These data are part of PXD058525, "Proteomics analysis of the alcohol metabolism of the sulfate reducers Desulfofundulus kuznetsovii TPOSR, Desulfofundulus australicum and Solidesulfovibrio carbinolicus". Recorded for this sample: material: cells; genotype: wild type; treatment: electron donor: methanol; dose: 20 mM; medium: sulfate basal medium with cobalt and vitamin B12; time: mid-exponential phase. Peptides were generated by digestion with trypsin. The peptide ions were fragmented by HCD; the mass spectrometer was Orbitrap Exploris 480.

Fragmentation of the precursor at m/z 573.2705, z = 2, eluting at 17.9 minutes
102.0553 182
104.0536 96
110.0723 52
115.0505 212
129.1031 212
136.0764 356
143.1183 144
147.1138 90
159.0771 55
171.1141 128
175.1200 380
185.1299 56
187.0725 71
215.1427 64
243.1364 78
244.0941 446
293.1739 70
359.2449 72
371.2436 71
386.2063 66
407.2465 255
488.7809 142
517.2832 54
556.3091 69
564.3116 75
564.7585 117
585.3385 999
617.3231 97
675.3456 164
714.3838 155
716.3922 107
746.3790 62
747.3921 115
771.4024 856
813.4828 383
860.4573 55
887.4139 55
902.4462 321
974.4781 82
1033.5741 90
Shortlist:
- GGEMGEPEALR [firm, 99%]
Modified residues: none; Elemental formula: C46H76N14O18S; Calculated mass: 1144.5183 Da; Precursor error: +7.1 ppm; Share of listed intensity explained: 58%; Order not shown by the fragments: P7-E8, A9-L10
Explained peaks: Imm-E = 102.06 | Imm-M = 104.05 | b2 = 115.05 | internal GE-CO = 159.08 | y1 = 175.12 | internal AL = 185.13 | internal GE = 187.07 | b3 = 244.09 | y5++ = 293.17 | y3 = 359.24 | y7++ = 386.21 | p-NH3++ = 564.76 | y5 = 585.34 | y6 = 714.38 | y7 = 771.40 | y8 = 902.45